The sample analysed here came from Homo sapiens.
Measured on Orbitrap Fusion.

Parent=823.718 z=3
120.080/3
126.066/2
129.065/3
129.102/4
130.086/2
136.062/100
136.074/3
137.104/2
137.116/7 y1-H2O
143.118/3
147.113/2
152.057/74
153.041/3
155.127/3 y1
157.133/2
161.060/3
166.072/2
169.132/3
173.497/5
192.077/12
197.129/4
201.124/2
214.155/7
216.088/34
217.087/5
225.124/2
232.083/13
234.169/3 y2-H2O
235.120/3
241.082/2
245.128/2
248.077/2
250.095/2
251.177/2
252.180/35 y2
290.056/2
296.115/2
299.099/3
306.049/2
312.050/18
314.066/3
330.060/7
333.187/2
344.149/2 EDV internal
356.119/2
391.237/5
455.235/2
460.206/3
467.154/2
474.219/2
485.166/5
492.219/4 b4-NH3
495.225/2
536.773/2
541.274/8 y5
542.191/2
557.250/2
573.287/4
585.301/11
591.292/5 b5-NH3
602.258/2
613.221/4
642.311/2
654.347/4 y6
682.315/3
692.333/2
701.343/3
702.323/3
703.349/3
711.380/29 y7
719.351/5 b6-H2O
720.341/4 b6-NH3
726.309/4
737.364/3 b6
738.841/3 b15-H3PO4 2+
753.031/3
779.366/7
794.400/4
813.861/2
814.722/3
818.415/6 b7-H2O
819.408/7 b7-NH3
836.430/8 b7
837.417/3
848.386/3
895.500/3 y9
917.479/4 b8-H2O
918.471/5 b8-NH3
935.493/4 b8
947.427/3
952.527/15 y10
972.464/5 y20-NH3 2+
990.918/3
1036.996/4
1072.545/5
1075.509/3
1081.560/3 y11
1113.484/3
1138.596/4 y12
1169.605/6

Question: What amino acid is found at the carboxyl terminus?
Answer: The residue is lysine (K).

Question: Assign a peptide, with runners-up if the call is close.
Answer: QK[Label:13C(6)15N(2)]EDVEVVGGS[Phospho]DGEGAIGLSSDPK[Label:13C(6)15N(2)]
Reliability: near certain, 99%